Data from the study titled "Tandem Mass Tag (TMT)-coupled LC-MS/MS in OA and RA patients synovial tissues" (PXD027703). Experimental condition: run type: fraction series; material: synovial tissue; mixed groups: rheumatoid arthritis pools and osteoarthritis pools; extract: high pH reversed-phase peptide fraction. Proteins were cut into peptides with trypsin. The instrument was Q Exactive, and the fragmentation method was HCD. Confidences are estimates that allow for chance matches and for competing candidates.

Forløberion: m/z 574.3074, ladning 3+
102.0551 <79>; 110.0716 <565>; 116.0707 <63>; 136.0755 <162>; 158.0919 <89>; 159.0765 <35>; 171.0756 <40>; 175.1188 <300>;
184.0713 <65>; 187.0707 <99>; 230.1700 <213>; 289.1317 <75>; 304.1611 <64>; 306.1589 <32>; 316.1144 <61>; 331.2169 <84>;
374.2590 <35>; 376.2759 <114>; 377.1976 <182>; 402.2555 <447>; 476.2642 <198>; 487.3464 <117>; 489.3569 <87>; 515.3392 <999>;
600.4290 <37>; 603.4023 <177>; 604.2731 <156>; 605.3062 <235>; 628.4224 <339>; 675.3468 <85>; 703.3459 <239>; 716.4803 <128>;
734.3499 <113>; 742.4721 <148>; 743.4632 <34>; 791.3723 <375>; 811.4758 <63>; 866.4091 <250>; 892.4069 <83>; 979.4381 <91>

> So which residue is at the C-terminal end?
R, arginine.

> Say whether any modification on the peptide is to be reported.
Yes. Present: a TMT 6/10/11-plex tag on the N-terminus.

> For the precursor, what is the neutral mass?
It comes to 1719.900 Da, via (m/z − 1.00728) × 3.

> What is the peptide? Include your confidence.
(tmt)-TALINSTGEEVAMR
Confidence in the match: 99%

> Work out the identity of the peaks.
{"102.0551": "imm(E)", "158.0919": "y1-NH3", "159.0765": "internal-TG", "175.1188": "y1", "187.0707": "internal-GE", "230.1700": "cleaved tag", "289.1317": "y2-NH3", "306.1589": "y2", "316.1144": "internal-GEE", "331.2169": "b1", "374.2590": "a2", "377.1976": "y3", "402.2555": "b2", "476.2642": "y4", "487.3464": "a3", "515.3392": "b3", "600.4290": "a4", "605.3062": "y5", "628.4224": "b4", "734.3499": "y6", "742.4721": "b5", "791.3723": "y7"}

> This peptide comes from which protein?
Prelamin-A/C (LMNA, P02545), residues 528 to 541.